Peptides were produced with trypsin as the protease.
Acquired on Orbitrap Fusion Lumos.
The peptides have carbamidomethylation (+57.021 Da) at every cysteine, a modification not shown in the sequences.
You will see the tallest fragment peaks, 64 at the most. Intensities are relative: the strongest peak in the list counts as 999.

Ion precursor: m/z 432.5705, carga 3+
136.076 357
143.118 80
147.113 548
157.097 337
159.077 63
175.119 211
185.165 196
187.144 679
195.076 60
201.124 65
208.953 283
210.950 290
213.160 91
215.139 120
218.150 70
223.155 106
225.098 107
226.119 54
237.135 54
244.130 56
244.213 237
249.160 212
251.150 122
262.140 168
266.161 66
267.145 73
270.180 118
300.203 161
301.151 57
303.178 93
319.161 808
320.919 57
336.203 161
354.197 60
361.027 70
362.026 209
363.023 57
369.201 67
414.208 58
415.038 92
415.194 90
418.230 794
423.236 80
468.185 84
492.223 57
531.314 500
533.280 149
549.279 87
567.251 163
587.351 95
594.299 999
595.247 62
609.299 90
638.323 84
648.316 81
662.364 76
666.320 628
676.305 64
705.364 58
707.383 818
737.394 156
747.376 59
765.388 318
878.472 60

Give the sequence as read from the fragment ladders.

The precursor has m/z 432.5705 and charge 3+, which gives a neutral mass of 1294.690 Da.

y ions read from the C-terminal end; the starting point is water plus a proton (19.018):
y1 147.113: +128.095 = K
y2 262.140: +115.027 = D
y3 319.161: +57.021 = G
y4 418.230: +99.069 = V
y5 531.314: +113.084 = L/I
The whole peptide (MH+) lies 764.38 above the last y ion, matching an unread stretch

b series, reading in from the N-terminus, initial value a proton (1.007):
b? 336.203: +335.196 = an unread stretch
b? 423.236: +87.033 = S
b? 609.299: +186.063 = a gap (could be W, or A + D, or E + G, in either order)
b? 666.320: +57.021 = G
b? 765.388: +99.068 = V
b? 878.472: +113.084 = L/I

These steps get as far as [335.196]S[186.063]GVLVGDK, leaving the gaps open. L stands for leucine or isoleucine, which have the same mass.

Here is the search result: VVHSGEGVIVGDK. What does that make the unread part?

VVH weighs 335.196, for the gap of 335.196.
GE weighs 186.064, for the gap of 186.063.
Total: 1294.688 Da calculated, 1294.690 Da from the precursor.

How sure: 0.99
Assigned peaks: 147.113 is y1, 262.140 is y2, 319.161 is y3, 418.230 is y4, 531.314 is y5, 266.161 is y5^2, 549.279 is y11^2, 336.203 is b3, 423.236 is b4, 609.299 is b6, 666.320 is b7, 765.388 is b8, 878.472 is b9, 244.130 is y2-H2O, 301.151 is y3-H2O, 648.316 is b7-H2O, 747.376 is b8-H2O, 638.323 is a7, 737.394 is a8, 270.180 is internal-GVI